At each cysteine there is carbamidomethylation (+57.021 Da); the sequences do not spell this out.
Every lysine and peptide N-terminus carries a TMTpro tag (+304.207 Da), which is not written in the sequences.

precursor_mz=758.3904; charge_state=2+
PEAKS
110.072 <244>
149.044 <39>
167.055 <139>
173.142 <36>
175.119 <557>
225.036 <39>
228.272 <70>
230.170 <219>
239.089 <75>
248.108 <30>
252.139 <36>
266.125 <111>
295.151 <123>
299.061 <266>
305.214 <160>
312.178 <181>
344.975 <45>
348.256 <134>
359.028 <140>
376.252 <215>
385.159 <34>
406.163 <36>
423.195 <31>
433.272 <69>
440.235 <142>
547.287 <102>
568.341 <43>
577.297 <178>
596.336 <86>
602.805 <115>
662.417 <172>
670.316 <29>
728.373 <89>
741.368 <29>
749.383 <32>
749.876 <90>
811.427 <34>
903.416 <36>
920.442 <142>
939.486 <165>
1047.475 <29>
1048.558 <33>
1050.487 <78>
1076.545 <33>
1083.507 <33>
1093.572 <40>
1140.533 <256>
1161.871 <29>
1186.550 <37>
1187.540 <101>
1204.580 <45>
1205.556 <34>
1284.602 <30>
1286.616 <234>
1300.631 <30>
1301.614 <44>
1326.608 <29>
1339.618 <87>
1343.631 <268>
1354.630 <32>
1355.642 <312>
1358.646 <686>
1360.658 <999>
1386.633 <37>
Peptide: AGYSQQHQHR (prob. 99%)
Modified residues: only the fixed ones | Chemical formula: C58[13C]7H99N21[15N]2O19 | Monoisotopic mass: 1514.7663 Da | Precursor mass error: -0.0 ppm | Intensity explained: 38% | Protein's organism: Homo sapiens | Neutral mass: 1514.766 Da
Assigned peaks: 175.119 [y1], 312.178 [y2], 440.235 [y3], 577.297 [y4], 920.442 [y7], 1083.507 [y8], 1140.533 [y9], 376.252 [b1], 433.272 [b2], 596.336 [b3], 811.427 [b5], 939.486 [b6], 1076.545 [b7], 602.805 [b8(2+)], 295.151 [y2-NH3], 903.416 [y7-NH3], 348.256 [a1], 568.341 [a3], 749.383 [parent-H2O(2+)], 749.876 [parent-NH3(2+)], 110.072 [Imm-H], 305.214 [intact tag]

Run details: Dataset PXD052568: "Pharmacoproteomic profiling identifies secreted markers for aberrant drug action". The sample was taken from Homo sapiens. Sample conditions: strain: HepaRG. The digest was prepared with trypsin.